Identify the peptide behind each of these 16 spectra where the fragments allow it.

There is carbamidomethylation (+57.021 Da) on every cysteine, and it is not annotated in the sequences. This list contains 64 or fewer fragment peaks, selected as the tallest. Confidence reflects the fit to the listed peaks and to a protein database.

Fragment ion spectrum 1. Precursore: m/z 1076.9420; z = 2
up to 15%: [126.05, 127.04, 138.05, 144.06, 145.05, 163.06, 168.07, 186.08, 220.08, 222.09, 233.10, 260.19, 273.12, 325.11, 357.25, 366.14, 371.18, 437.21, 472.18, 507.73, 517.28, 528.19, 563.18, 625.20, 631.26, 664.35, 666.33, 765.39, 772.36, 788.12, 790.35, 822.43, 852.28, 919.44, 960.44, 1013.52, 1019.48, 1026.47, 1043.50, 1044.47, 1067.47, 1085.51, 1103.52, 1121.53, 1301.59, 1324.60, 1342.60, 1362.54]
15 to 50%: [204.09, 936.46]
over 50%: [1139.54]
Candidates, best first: {"N[Glycan:HexNAc2Hex5]GTFCPLK": "highly likely, 90%"}
Peak annotations: 138.05 ox HexNAc fragment, 144.06 ox HexNAc fragment, 168.07 ox HexNAc-2H2O, 186.08 ox HexNAc-H2O, 204.09 ox HexNAc, 260.19 y2, 273.12 b3, 357.25 y3, 366.14 ox HexHexNAc, 517.28 y4, 528.19 ox Hex2HexNAc, 664.35 y5, 765.39 y6, 790.35 b7, 822.43 y7, 936.46 Y0, 1139.54 Y1, 1342.60 Y2

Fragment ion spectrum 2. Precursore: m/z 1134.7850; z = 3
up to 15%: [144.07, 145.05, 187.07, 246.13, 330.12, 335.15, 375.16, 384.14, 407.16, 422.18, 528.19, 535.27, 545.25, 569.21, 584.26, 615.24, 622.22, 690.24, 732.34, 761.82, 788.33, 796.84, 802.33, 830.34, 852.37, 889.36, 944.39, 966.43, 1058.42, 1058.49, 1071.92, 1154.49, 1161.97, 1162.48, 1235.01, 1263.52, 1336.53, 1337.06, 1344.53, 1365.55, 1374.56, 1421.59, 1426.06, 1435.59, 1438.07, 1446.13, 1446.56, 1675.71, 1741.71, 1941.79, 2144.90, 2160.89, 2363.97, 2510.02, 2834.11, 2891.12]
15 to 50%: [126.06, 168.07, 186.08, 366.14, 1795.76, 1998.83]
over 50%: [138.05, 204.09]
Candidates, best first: {"LCTCSAHNN[Glycan:HexNAc5Hex4Fuc1]ISCR": "highly likely, 90%"}
Peak annotations: 138.05 ox HexNAc fragment, 144.07 ox HexNAc fragment, 168.07 ox HexNAc-2H2O, 186.08 ox HexNAc-H2O, 204.09 ox HexNAc, 246.13 a2, 335.15 y2, 366.14 ox HexHexNAc, 422.18 y3, 528.19 ox Hex2HexNAc, 535.27 y4, 622.22 b5, 796.84 Y0++, 830.34 b7, 944.39 b8, 1058.42 b9, 1058.49 y9, 1154.49 b10-NH3, 1161.97 Y4++, 1795.76 Y1, 1941.79 Y1+Fuc, 1998.83 Y2, 2144.90 Y2+Fuc, 2160.89 Y3

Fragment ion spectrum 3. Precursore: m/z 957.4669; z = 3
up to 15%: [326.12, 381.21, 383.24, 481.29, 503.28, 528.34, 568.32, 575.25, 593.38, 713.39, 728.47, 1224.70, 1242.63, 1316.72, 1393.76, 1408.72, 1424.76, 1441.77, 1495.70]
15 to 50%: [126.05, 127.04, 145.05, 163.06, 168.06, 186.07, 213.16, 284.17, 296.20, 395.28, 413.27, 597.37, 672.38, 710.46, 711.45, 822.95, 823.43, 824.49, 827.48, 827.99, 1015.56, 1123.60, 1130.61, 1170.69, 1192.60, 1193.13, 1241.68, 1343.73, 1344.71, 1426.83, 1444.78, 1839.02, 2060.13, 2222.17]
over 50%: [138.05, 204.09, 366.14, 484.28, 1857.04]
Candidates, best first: {"LVTVTTLNTN[Glycan:HexNAc2Hex5]ISIHK": "highly likely, 90%"}
Peak annotations: 138.05 ox HexNAc fragment, 168.06 ox HexNAc-2H2O, 186.07 ox HexNAc-H2O, 204.09 ox HexNAc, 213.16 b2, 284.17 y2, 296.20 b3-H2O, 366.14 ox HexHexNAc, 413.27 b4, 484.28 y4, 597.37 y5, 824.49 b8-H2O, 827.48 Y0++, 1123.60 y10-NH3, 1170.69 b11, 1192.60 Y4++, 1241.68 y11, 1424.76 y13-NH3, 1857.04 Y1, 2060.13 Y2, 2222.17 Y3

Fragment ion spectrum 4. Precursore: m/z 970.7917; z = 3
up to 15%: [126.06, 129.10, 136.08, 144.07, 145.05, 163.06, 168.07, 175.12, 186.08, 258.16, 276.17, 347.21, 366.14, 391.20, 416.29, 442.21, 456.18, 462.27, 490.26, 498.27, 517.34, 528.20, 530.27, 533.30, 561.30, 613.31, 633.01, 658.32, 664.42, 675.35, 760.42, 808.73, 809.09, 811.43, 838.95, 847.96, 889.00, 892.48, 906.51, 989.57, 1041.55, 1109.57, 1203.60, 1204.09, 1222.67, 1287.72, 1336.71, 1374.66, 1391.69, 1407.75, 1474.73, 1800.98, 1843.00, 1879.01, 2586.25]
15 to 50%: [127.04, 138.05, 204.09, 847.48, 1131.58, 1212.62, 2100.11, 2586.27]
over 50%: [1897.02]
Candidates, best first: {"KFDVANIQN[Glycan:HexNAc2Hex5]FTLKR": "highly likely, 90%"}
Peak annotations: 138.05 ox HexNAc fragment, 144.07 ox HexNAc fragment, 168.07 ox HexNAc-2H2O, 175.12 y1, 186.08 ox HexNAc-H2O, 204.09 ox HexNAc, 258.16 b2-H2O, 276.17 b2, 366.14 ox HexHexNAc, 391.20 b3, 416.29 y3, 462.27 a4, 490.26 b4, 517.34 y4, 528.20 ox Hex2HexNAc, 561.30 b5, 633.01 Y1+++, 658.32 b6-NH3, 664.42 y5, 675.35 b6, 760.42 b13++, 808.73 Y4+++, 847.48 Y0++, 906.51 y7, 1131.58 Y3++, 1212.62 Y4++, 1897.02 Y1, 2100.11 Y2, 2586.25 Y5

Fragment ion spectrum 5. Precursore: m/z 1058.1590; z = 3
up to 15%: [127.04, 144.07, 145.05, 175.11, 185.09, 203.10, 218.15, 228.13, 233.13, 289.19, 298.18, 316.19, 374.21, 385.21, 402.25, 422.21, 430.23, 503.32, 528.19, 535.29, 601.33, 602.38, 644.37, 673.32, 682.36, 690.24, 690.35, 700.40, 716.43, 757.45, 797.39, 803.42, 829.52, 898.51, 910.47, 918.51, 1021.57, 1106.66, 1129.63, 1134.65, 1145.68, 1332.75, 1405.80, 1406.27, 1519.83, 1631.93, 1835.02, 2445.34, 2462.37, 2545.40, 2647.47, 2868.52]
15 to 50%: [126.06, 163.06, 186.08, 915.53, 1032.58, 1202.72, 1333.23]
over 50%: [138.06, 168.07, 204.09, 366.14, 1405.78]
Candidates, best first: {"TTLNPYLIN[Glycan:HexNAc2Hex7]VTLAAK": "highly likely, 90%"}
Peak annotations: 138.06 ox HexNAc fragment, 144.07 ox HexNAc fragment, 168.07 ox HexNAc-2H2O, 185.09 b2-H2O, 186.08 ox HexNAc-H2O, 203.10 b2, 204.09 ox HexNAc, 218.15 y2, 228.13 int(LN), 289.19 y3, 298.18 b3-H2O, 316.19 b3, 366.14 ox HexHexNAc, 374.21 int(PYL), 430.23 b4, 503.32 y5, 528.19 ox Hex2HexNAc, 601.33 int(PYLIN), 602.38 y6, 673.32 b6-NH3, 690.35 b6, 700.40 int(PYLINV), 716.43 y7, 803.42 b7, 829.52 y8, 898.51 b8-H2O, 1129.63 b10, 1202.72 y11, 1631.93 Y0, 1835.02 Y1

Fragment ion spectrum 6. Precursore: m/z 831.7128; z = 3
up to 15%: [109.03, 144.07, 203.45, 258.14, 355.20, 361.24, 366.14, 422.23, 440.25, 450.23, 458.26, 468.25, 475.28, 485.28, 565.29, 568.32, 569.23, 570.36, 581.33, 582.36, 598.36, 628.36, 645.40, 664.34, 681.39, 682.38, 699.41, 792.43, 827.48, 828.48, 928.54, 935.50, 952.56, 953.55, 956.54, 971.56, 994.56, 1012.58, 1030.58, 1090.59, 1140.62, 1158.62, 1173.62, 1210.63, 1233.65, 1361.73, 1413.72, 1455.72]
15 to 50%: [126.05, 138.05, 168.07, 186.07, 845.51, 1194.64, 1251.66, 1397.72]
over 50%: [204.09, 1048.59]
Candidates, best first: {"SLGLN[Glycan:HexNAc5Hex3Fuc1]LTK": "highly likely, 90%"}
Peak annotations: 138.05 ox HexNAc fragment, 144.07 ox HexNAc fragment, 168.07 ox HexNAc-2H2O, 186.07 ox HexNAc-H2O, 204.09 ox HexNAc, 258.14 b3, 361.24 y3, 366.14 ox HexHexNAc, 458.26 y4-NH3, 468.25 b5-NH3, 475.28 y4, 485.28 b5, 570.36 y5-H2O, 581.33 b6-NH3, 598.36 b6, 628.36 y6-NH3, 645.40 y6, 681.39 b7-H2O, 682.38 b7-NH3, 699.41 b7, 845.51 Y0, 1048.59 Y1, 1194.64 Y1+Fuc, 1251.66 Y2, 1397.72 Y2+Fuc, 1413.72 Y3

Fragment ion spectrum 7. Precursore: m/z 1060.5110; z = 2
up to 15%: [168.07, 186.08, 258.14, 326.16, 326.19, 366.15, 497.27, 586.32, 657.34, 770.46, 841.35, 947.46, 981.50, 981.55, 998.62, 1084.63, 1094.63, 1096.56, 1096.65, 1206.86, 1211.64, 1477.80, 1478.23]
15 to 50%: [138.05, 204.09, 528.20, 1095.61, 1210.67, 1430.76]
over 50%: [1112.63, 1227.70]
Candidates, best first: no peptide assigned

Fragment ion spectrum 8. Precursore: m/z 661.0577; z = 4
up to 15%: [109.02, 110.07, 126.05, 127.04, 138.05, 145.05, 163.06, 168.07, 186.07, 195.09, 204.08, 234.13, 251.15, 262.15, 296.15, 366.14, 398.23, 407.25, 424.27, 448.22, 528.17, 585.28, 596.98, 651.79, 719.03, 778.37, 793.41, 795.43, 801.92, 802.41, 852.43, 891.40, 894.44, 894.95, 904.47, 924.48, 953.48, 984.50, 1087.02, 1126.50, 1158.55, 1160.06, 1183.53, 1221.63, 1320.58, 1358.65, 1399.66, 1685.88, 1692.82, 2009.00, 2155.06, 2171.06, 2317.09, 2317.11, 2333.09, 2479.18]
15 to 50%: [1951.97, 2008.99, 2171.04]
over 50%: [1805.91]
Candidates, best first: {"IHRN[Glycan:HexNAc2Hex3Fuc1]ETGPLHWSR": "highly likely, 90%"}
Peak annotations: 110.07 H immonium, 138.05 ox HexNAc fragment, 168.07 ox HexNAc-2H2O, 204.08 ox HexNAc, 251.15 b2, 262.15 y2, 366.14 ox HexHexNAc, 407.25 b3, 585.28 y4, 719.03 Y2+Fuc+++, 778.37 Y4+++, 795.43 y6, 801.92 Y0++, 852.43 y7, 953.48 y8, 1805.91 Y1, 1951.97 Y1+Fuc, 2008.99 Y2, 2155.06 Y2+Fuc, 2171.04 Y3, 2333.09 Y4

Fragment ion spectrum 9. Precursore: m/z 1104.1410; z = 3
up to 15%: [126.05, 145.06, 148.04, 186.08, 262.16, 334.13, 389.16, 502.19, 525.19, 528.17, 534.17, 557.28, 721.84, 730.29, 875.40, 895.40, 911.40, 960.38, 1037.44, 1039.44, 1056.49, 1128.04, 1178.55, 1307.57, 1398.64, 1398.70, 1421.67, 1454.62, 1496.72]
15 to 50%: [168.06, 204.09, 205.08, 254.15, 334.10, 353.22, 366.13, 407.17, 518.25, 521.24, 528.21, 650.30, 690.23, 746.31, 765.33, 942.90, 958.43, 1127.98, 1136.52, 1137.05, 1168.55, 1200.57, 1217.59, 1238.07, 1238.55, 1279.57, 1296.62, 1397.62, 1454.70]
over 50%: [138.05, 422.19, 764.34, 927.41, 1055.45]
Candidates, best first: {"ALSVM[Oxidation]GENGTQIQYNEVCSR, glycosylated (about 1038 Da of glycan, composition uncertain)": "highly likely, 90%"}
Peak annotations: 138.05 ox HexNAc fragment, 168.06 ox HexNAc-2H2O, 186.08 ox HexNAc-H2O, 204.09 ox HexNAc, 254.15 b3-H2O, 353.22 b4-H2O, 366.13 ox HexHexNAc, 422.19 y3, 521.24 y4, 557.28 b6-H2O, 650.30 y5, 764.34 y6, 875.40 b9, 927.41 y7, 942.90 y16-NH3++, 958.43 b10-H2O, 1037.44 y8-H2O, 1055.45 y8, 1136.52 Y0++, 1168.55 y9, 1200.57 b12-NH3, 1217.59 b12, 1238.07 Y1++, 1279.57 y10-NH3, 1296.62 y10

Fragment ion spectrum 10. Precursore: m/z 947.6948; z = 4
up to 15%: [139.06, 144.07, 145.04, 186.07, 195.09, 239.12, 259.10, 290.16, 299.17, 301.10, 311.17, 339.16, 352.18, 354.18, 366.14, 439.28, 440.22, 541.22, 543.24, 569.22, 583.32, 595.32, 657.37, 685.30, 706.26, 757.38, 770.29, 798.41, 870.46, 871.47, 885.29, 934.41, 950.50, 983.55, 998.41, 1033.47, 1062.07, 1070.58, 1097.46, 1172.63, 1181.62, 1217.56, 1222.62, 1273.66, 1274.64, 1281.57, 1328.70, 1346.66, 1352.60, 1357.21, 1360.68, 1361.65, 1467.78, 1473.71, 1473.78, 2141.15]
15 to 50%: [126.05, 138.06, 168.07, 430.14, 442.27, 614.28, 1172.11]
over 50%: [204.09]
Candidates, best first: {"HTLLEYLLSEGNLSQPAVR plus an N-glycan near 1648 Da; its composition is open": "highly likely, 90%"}
Peak annotations: 138.06 ox HexNAc fragment, 144.07 ox HexNAc fragment, 168.07 ox HexNAc-2H2O, 186.07 ox HexNAc-H2O, 204.09 ox HexNAc, 239.12 b2, 366.14 ox HexHexNAc, 442.27 y4, 657.37 y6, 757.38 b6, 870.46 b7, 983.55 b8, 1070.58 b9, 1172.11 Y1++, 1181.62 b10-H2O, 1273.66 Y2++, 1346.66 Y2+Fuc++

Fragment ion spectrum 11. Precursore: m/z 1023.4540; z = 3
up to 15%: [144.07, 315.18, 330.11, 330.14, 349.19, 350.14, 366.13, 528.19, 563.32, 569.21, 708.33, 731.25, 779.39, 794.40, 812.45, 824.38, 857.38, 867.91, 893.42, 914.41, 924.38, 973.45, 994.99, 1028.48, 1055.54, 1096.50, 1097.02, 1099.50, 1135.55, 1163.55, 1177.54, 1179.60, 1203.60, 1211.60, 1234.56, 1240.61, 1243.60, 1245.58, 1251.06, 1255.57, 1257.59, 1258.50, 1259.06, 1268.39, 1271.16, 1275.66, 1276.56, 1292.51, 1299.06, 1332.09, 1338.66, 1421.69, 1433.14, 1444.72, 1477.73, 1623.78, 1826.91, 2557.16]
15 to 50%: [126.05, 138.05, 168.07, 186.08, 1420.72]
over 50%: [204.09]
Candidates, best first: {"VWKNNSETLMAK, glycosylated (about 1648 Da of glycan, composition uncertain)": "highly likely, 90%"}
Peak annotations: 138.05 ox HexNAc fragment, 144.07 ox HexNAc fragment, 168.07 ox HexNAc-2H2O, 186.08 ox HexNAc-H2O, 204.09 ox HexNAc, 315.18 int(WK), 349.19 y3, 366.13 ox HexHexNAc, 528.19 ox Hex2HexNAc, 563.32 y5, 779.39 y7, 893.42 y8, 994.99 Y3++, 1203.60 b10, 1257.59 b11-NH3, 1420.72 Y0, 1623.78 Y1, 1826.91 Y2

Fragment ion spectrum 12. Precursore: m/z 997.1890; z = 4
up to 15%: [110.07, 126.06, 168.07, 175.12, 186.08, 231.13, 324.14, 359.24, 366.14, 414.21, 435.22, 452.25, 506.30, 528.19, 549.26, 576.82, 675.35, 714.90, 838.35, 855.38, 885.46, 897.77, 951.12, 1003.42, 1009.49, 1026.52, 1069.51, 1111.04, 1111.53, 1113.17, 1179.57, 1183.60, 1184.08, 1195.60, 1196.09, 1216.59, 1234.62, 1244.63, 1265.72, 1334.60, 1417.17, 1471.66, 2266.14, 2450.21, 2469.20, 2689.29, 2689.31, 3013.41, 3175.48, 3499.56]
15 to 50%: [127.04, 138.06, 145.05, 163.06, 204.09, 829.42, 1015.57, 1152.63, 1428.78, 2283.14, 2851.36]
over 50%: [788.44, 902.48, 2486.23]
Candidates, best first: {"KHWN[Glycan:HexNAc2Hex8]SSDYLHLNPANFAIR": "highly likely, 90%"}
Peak annotations: 110.07 H immonium, 138.06 ox HexNAc fragment, 168.07 ox HexNAc-2H2O, 175.12 y1, 186.08 ox HexNAc-H2O, 204.09 ox HexNAc, 324.14 int(HW), 359.24 y3, 366.14 ox HexHexNAc, 435.22 b3-NH3, 506.30 y4, 528.19 ox Hex2HexNAc, 549.26 b4-NH3, 576.82 y10++, 714.90 y12++, 788.44 y7, 829.42 Y1+++, 838.35 b7-NH3, 855.38 b7, 885.46 y8-NH3, 902.48 y8, 951.12 Y3+++, 1009.49 y17++, 1015.57 y9, 1069.51 y18-NH3++, 1152.63 y10, 1265.72 y11, 1428.78 y12, 2283.14 Y0, 2486.23 Y1, 2689.29 Y2, 2851.36 Y3, 3013.41 Y4, 3175.48 Y5

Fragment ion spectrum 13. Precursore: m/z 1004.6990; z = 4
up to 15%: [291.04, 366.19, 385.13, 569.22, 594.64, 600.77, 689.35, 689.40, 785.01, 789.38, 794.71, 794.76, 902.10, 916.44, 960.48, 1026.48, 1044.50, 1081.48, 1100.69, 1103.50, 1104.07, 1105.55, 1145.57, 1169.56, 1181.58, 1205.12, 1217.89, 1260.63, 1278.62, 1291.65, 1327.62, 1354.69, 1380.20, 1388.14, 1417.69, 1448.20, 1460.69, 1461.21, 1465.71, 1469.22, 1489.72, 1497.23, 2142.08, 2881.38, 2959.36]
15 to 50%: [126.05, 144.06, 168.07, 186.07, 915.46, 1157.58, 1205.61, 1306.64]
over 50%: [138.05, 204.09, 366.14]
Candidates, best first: {"KKNTSTELM[Oxidation]IEPERPSSDK plus an N-glycan near 1810 Da; its composition is open": "highly likely, 90%"}
Peak annotations: 138.05 ox HexNAc fragment, 144.06 ox HexNAc fragment, 168.07 ox HexNAc-2H2O, 186.07 ox HexNAc-H2O, 204.09 ox HexNAc, 366.14 ox HexHexNAc, 689.35 y6, 915.46 y8, 1026.48 y9-H2O, 1044.50 y9, 1145.57 b10-NH3, 1157.58 y10, 1205.12 Y1++, 1205.61 Y1++ isotope, 1291.65 b11, 1306.64 Y2++, 1417.69 y12

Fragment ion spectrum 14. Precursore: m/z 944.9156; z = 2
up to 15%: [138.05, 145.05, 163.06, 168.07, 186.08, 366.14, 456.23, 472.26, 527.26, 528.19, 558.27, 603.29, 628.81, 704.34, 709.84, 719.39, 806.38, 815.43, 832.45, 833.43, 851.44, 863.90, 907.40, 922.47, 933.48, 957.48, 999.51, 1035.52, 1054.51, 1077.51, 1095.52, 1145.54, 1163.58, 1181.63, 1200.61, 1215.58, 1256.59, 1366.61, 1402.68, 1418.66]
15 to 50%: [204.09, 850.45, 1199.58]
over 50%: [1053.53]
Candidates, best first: {"MPLN[Glycan:HexNAc2Hex3Fuc1]FTK": "highly likely, 90%"}
Peak annotations: 138.05 ox HexNAc fragment, 168.07 ox HexNAc-2H2O, 186.08 ox HexNAc-H2O, 204.09 ox HexNAc, 366.14 ox HexHexNAc, 456.23 b4, 527.26 Y1++, 528.19 ox Hex2HexNAc, 603.29 b5, 628.81 Y2++, 704.34 b6, 709.84 Y3++, 850.45 Y0, 1053.53 Y1, 1199.58 Y1+Fuc, 1256.59 Y2, 1402.68 Y2+Fuc, 1418.66 Y3

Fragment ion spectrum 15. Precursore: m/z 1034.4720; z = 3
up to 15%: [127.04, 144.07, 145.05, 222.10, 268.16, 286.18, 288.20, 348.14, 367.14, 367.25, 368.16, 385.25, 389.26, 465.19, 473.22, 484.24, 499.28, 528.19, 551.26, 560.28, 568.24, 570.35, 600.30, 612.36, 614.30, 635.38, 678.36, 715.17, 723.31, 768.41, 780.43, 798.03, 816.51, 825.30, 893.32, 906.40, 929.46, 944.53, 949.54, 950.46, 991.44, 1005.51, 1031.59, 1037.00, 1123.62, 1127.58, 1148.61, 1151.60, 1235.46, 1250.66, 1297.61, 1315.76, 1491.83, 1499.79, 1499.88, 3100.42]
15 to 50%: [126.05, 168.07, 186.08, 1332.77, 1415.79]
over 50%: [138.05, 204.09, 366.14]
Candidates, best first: {"AITVQVANFTLR carrying about 1769 Da of N-glycan of unsettled composition": "highly likely, 90%"}
Peak annotations: 138.05 ox HexNAc fragment, 168.07 ox HexNAc-2H2O, 186.08 ox HexNAc-H2O, 204.09 ox HexNAc, 268.16 b3-H2O, 286.18 b3, 366.14 ox HexHexNAc, 385.25 b4, 389.26 y3, 528.19 ox Hex2HexNAc, 768.41 Y1++, 780.43 b8-NH3, 944.53 b9, 1332.77 Y0

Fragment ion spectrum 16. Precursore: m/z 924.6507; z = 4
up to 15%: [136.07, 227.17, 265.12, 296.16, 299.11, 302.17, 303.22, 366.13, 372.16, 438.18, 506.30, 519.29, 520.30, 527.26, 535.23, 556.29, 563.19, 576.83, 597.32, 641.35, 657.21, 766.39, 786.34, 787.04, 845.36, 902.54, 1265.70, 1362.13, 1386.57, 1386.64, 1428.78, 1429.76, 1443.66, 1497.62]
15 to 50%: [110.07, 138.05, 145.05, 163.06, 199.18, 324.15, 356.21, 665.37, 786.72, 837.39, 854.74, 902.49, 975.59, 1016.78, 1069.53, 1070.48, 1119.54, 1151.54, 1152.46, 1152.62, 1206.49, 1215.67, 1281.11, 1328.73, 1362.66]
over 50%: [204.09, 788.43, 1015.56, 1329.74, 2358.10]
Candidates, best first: {"HWN[Glycan:HexNAc2Hex7]SSDYLHLNPANFAIR": "highly likely, 90%"}
Peak annotations: 110.07 H immonium, 138.05 ox HexNAc fragment, 204.09 ox HexNAc, 324.15 b2, 366.13 int(SDY), 438.18 b3, 506.30 y4, 576.83 y10++, 786.72 Y1+++, 788.43 y7, 902.49 y8, 1015.56 y9, 1152.62 y10, 1265.70 y11, 1281.11 Y2++, 1362.13 Y3++, 1428.78 y12, 2358.10 Y1

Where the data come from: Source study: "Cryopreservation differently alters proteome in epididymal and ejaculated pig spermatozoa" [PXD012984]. The sample under study is from Sus scrofa domesticus. Conditions of this sample: material: spermatozoa. The peptides come from proteins digested with trypsin. Tandem mass spectra were obtained on TripleTOF 5600.